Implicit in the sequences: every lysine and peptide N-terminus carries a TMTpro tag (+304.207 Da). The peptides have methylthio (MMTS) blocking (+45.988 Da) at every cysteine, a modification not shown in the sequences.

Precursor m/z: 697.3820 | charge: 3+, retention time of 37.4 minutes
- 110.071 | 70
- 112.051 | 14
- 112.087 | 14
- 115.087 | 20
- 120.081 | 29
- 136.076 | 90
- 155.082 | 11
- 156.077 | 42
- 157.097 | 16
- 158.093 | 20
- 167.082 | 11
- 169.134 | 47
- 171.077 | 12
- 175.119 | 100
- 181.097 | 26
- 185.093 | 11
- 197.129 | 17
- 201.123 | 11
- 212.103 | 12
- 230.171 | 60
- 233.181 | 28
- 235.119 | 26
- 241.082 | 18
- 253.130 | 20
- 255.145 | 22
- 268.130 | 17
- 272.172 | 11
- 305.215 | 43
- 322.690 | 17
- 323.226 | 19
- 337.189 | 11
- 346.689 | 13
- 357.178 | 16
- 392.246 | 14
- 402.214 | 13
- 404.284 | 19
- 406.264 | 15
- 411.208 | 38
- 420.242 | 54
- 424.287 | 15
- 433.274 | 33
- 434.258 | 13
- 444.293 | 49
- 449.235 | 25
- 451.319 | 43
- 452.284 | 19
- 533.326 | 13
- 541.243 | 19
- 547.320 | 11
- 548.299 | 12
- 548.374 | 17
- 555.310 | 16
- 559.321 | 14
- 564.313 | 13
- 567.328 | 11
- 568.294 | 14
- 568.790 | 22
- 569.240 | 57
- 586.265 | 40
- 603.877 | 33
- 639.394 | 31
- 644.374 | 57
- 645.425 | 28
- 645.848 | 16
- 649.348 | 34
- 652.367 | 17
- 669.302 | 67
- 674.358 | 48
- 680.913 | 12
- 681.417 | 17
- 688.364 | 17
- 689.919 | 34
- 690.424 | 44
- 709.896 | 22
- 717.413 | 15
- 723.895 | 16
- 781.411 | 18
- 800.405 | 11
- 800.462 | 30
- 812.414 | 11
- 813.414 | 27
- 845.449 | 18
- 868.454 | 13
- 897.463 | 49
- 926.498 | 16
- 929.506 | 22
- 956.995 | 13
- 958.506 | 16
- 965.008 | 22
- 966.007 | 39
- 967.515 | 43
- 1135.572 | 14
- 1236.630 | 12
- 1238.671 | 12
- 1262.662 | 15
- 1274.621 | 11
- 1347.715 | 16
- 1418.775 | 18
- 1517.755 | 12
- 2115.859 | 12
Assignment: IRLESEEEGVPSTAIR (high)
Modifications: only the fixed ones
Elemental formula: C83[13C]7H153N23[15N]2O31
Calculated mass: 2089.1340 Da
Precursor mass error: -4.7 ppm
Explained intensity: 18%
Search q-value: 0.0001
Neutral mass: 2089.124 Da
Stretches of unproven order: I1-E4, S12-I15
Peak assignments:
- 175.119: y1+
- 547.320: y5+
- 644.374: y6+
- 322.690: y6++
- 800.462: y8+
- 929.506: y9+
- 1274.621: y12+
- 452.284: b5++
- 645.848: b8++
- 1347.715: b9+
- 674.358: b9++
- 723.895: b10++
- 158.093: y1-NH3+
- 112.087: imm(R-NH3)
- 305.215: cleaved tag

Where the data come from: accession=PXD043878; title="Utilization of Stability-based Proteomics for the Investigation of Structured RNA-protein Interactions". Origin (species): Homo sapiens. Experimental condition: strain: LNCaP; material: nuclear lysate. Proteins were proteolysed with trypsin. Instrument used: Orbitrap Exploris 480. Fragmentation used: HCD.